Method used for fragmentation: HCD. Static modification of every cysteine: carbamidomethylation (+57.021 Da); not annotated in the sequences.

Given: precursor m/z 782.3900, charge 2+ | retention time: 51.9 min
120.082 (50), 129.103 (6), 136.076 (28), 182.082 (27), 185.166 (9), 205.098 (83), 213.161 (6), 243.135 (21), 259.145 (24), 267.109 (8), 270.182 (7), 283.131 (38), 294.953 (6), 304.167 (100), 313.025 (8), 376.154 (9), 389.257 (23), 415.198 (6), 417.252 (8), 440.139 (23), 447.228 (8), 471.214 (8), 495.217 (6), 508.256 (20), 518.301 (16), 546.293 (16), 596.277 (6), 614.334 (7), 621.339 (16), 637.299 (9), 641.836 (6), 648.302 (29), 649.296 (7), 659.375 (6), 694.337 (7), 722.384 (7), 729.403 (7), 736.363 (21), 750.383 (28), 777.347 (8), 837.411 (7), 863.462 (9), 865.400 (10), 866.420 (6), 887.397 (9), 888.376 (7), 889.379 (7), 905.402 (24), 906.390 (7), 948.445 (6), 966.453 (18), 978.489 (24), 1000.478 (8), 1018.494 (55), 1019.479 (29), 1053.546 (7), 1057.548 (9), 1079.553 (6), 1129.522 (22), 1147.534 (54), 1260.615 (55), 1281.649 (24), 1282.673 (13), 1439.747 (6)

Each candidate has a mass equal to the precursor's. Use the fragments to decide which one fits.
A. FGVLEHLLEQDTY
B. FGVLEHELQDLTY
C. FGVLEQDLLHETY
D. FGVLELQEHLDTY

D, sequence FGVLELQEHLDTY.

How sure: very strong
Peak annotations:
- 182.08: y1 +Y
- 283.13: y2 +T
- 648.30: y5 +HLD
- 777.35: y6 +E
- 905.40: y7 +Q
- 1018.49: y8 +L
- 1147.53: y9 +E
- 1260.62: y10 +L
- 205.10: b2 +FG
- 304.17: b3 +V
- 417.25: b4 +L
- 546.29: b5 +E
- 659.38: b6 +L
- 1053.55: b9 +QEH
- 1281.65: b11 +LD
- 887.40: y7-H2O
- 888.38: y7-NH3
- 1000.48: y8-H2O
- 1129.52: y9-H2O
- 389.26: a4
- 518.30: a5
- 185.17: int. VL-CO
- 213.16: int. VL
- 243.14: int. LE
- 267.11: int. EH
- 270.18: int. GVL
- 508.26: int. LQEH
- 120.08: imm F
- 136.08: imm Y
- 889.38: y7-NH3+i